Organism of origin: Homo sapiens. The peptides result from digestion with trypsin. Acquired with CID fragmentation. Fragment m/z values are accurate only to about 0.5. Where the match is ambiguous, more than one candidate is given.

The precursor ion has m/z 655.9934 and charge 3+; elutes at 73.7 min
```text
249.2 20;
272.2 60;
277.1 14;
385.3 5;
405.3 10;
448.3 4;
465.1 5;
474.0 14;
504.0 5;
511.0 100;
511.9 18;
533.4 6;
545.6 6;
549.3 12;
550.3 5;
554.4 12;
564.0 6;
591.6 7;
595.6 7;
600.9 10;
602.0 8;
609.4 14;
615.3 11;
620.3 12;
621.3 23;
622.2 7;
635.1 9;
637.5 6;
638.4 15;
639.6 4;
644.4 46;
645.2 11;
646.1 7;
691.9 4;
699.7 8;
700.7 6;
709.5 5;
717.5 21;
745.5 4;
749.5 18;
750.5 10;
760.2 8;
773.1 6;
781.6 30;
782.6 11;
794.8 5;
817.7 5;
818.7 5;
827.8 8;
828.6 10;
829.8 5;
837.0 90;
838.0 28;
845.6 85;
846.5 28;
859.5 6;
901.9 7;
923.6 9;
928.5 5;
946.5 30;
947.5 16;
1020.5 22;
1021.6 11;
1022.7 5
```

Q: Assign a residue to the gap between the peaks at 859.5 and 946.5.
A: The residue matching the gap of 87.0 is serine (S), residue mass 87.0.

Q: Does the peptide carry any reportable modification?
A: Yes. To report: propionamide on C10.

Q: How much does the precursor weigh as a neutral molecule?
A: 1964.958 Da, calculated as (m/z − 1.00728) × 3.

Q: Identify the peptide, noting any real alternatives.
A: YIQKPDNSPC[Propionamide]SITDSVK
Conf.: strong, 90%

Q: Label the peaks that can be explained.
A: y4 (448.3) | y5 (549.3) | y7 (749.5) | y8 (923.6) | y9 (1020.5) | y9 2+ (511.0) | y10 2+ (554.4) | y13 2+ (717.5) | y14 2+ (781.6) | y15 2+ (845.6) | b2 (277.1) | b3 (405.3) | b4 (533.4) | b6 (745.5) | b7 (859.5) | b8 (946.5) | b8 2+ (474.0) | b10 2+ (609.4) | b12 2+ (709.5) | b13 2+ (760.2) | b8-H2O (928.5) | a2 (249.2) | y5 iso1 (550.3) | y7 iso1 (750.5) | b8 iso1 (947.5) | y9 iso1 (1021.6)